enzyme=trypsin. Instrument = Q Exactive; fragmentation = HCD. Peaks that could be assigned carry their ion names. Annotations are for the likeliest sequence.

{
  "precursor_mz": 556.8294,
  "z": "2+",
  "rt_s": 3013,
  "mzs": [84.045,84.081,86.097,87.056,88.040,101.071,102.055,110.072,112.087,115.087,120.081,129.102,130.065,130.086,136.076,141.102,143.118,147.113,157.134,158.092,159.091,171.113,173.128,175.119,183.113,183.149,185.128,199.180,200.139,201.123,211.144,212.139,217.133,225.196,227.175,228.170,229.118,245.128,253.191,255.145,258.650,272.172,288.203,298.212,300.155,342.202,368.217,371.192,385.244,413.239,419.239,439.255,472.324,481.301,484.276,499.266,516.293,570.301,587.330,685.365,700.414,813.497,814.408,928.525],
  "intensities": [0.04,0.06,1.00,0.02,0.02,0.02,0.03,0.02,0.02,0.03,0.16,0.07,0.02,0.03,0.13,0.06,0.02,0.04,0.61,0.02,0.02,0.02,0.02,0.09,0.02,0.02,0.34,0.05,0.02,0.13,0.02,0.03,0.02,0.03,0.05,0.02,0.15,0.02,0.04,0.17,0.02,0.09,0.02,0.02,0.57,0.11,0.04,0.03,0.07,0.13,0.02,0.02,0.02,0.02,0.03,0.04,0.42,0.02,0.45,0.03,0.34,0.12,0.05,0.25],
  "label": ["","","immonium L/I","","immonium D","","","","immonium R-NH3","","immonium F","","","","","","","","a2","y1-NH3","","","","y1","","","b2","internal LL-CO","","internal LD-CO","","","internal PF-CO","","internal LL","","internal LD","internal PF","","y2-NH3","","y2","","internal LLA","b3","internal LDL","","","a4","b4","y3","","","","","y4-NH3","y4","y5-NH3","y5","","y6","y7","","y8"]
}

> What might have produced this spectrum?
1. ALDLLAPFPR | 99%